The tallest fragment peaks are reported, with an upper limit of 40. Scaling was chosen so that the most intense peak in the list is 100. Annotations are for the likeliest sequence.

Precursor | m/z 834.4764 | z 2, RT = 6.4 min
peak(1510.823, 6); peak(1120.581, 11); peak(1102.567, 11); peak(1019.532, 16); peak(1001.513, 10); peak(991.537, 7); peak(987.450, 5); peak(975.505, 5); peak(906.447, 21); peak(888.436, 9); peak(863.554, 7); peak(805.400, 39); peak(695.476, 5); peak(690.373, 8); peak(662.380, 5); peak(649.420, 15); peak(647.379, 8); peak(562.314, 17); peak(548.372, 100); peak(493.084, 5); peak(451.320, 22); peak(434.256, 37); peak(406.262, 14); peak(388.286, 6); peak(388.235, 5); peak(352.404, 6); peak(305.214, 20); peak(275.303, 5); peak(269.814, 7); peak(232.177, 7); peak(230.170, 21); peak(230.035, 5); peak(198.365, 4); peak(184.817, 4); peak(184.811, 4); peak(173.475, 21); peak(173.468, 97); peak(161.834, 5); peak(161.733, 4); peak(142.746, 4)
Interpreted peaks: 305.214 cleaved tag; 406.262 a1; 434.256 b1; 451.320 y1; 548.372 y2; 562.314 b2; 649.420 y3; 662.380 a3; 690.373 b3; 805.400 b4; 863.554 y5; 888.436 b5-H2O; 906.447 b5; 991.537 a6; 1001.513 b6-H2O; 1019.532 b6; 1102.567 b7-H2O; 1120.581 b7
Possible identities:
  (itraq8)-EQQDTLTPK(itraq8), 0.99
PTMs: an iTRAQ 8-plex tag on the N-terminus and an iTRAQ 8-plex tag on K9
Calculated mass: 1666.9351 Da
Share of listed intensity explained: 60%
Cleavages seen: 8 of 8
Species: Saccharomyces cerevisiae
Residues whose order the peaks leave open: none

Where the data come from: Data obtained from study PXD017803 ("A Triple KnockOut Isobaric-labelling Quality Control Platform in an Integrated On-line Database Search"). Biological source: Saccharomyces cerevisiae. The protease used was trypsin. Fragmentation was carried out by HCD.